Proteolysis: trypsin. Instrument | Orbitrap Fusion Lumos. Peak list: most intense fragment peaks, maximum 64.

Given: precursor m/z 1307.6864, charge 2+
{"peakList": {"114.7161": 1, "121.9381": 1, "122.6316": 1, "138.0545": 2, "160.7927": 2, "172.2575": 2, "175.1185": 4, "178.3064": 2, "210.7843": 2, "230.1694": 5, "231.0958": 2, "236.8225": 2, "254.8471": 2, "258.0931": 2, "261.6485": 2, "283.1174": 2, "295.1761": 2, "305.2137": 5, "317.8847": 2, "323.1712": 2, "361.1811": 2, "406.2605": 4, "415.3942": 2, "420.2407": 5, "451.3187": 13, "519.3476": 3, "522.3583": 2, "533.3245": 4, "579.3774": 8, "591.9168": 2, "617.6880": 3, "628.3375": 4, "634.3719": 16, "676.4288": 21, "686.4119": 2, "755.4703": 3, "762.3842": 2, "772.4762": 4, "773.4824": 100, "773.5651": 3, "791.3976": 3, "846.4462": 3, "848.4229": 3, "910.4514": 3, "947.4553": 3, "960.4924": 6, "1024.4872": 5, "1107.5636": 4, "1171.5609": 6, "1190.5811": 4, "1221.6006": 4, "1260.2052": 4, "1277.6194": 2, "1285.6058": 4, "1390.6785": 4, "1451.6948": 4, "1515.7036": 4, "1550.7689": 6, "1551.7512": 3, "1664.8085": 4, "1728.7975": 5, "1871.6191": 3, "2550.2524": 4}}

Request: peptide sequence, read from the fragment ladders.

Given a precursor m/z of 1307.6864 and a charge of 2+, the neutral mass equals 2613.358 Da.

From a start of water plus a proton (19.018), the y ions read from the C-terminal end:
y1 451.3187: +432.3009 = K(+304.21)
y2 522.3583: +71.0396 = A
y3 579.3774: +57.0191 = G
y4 676.4288: +97.0514 = P
y5 773.4824: +97.0536 = P
From the last y ion to the whole peptide (MH+): 1840.88 = residues not identified by this step

In the b series, reading runs from the N-terminus and begins at a proton (1.007):
b1 406.2605: +405.2532 = T with the terminal +304.21
b2 519.3476: +113.0871 = L/I
b3 634.3719: +115.0243 = D
b5 910.4514: +276.0795 = perhaps E + M(+15.99) (order unknown)
b6 1024.4872: +114.0358 = N
b7 1171.5609: +147.0737 = F
b8 1285.6058: +114.0449 = N
b10 1515.7036: +230.0978 = perhaps E + T, or M + V (order unknown)
b12 1728.7975: +213.0939 = perhaps N + V (order unknown)

From b 1728.7975, y 773.4824 and the neutral mass: 113.09 = L/I

Putting the steps together: [+304.2071]-TLD[276.0795 Da]NFN[230.0978 Da][213.0939 Da]LPPGAK[+304.2071]. This is not a full sequence. Each L may be isoleucine.

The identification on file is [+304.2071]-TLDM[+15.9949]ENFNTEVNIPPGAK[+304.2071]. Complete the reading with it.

276.0795 = M[+15.9949]E (calculated 276.078)
230.0978 = TE (calculated 230.090)
213.0939 = VN (calculated 213.111)
The whole peptide comes to 2613.361 Da, against 2613.358 measured.

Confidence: high
Marked peaks:
- 231.0958: int(TE)
- 305.2137: whole tag
- 323.1712: int(PPGA)
- 406.2605: b1
- 451.3187: y1
- 519.3476: b2
- 522.3583: y2
- 579.3774: y3
- 634.3719: b3
- 676.4288: y4
- 773.4824: y5
- 846.4462: b5-CH4SO
- 910.4514: b5
- 960.4924: b6-CH4SO
- 1024.4872: b6
- 1107.5636: b7-CH4SO
- 1171.5609: b7
- 1221.6006: b8-CH4SO
- 1285.6058: b8
- 1451.6948: b10-CH4SO
- 1515.7036: b10
- 1550.7689: b11-CH4SO
- 1664.8085: b12-CH4SO
- 1728.7975: b12